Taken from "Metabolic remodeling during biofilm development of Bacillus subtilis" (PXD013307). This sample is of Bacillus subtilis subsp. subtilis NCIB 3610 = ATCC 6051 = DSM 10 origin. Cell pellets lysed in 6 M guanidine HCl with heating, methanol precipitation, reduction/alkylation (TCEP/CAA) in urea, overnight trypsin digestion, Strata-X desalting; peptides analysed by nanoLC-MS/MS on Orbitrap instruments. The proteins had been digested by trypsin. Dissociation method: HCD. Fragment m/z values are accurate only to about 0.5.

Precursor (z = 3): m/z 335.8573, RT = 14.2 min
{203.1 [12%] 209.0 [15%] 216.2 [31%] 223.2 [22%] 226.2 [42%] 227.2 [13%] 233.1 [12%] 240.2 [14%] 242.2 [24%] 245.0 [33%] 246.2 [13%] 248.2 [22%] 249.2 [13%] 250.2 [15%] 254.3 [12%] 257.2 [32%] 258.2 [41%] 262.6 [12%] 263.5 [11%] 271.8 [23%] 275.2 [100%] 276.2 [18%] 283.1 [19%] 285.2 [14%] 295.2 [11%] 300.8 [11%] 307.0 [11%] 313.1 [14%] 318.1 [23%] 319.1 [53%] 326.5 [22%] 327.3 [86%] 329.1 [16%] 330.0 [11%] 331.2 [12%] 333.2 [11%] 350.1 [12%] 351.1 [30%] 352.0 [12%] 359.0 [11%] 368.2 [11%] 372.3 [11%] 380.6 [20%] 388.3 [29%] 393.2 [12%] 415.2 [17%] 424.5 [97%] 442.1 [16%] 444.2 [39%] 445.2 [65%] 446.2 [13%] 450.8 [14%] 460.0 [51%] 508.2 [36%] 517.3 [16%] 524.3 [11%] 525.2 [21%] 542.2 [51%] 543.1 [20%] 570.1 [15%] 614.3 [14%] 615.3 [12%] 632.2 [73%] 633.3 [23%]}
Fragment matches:
y2	275.2
y3	388.3
y4	517.3
y5	632.2
y7^2	424.5
y8^2	460.0
b5^2	245.0
y2-H2O	257.2
y5 iso1	633.3
First choice: SASKDEIKK
Reliability: 99%
Also possible: nothing close
Elemental formula: C42H76N12O16
Mass error: -0.2 ppm
Share of listed intensity explained: 28%
Bonds covered: 6 of 8
From protein: Chaperone protein DnaJ (dnaJ, P17631)
Position in protein: 15-23
Protein's organism: Bacillus subtilis
Residues the ladder does not order: S3-K4